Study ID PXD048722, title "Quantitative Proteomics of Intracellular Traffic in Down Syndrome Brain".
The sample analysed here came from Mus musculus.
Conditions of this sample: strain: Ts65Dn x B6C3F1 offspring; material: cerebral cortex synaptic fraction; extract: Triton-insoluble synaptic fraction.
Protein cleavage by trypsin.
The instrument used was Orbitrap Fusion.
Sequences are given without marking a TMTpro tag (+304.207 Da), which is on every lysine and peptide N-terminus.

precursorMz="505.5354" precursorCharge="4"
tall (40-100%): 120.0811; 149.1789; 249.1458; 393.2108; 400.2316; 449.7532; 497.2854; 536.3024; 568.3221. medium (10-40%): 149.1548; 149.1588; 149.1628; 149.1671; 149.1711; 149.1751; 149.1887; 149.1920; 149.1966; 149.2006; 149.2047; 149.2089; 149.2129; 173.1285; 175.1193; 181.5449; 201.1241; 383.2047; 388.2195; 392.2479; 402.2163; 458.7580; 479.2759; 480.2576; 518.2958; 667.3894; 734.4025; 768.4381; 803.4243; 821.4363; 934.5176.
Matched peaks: 175.1193 [y1]; 400.2316 [y4]; 497.2854 [y5]; 249.1458 [y5++]; 568.3221 [y6]; 667.3894 [y7]; 768.4381 [y8]; 392.2479 [b1]; 479.2759 [b2]; 536.3024 [b3]; 734.4025 [b5]; 821.4363 [b6]; 934.5176 [b7]; 383.2047 [y4-NH3]; 480.2576 [y5-NH3]; 518.2958 [b3-H2O]; 803.4243 [b6-H2O]; 173.1285 [internal SL-CO]; 201.1241 [internal SL]; 120.0811 [immonium F]
Proposed peptides:
1) SSGPTSLFAVTVAPPGAR	almost certain
PTMs: only the fixed ones
Molecular formula: C84[13C]7H148N22[15N]2O27
Calculated monoisotopic mass: 2018.1121 Da
Precursor error: +0.2 ppm
Cleavages seen: 12 of 17
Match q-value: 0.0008
Protein match: Heterogeneous nuclear ribonucleoprotein U (Hnrnpu, Q8VEK3)
Residues: 182-199
Taxon: Mus musculus
Observed mass: 2018.112 Da
Order taken from the database: P4-T5, F8-V10, P15-A17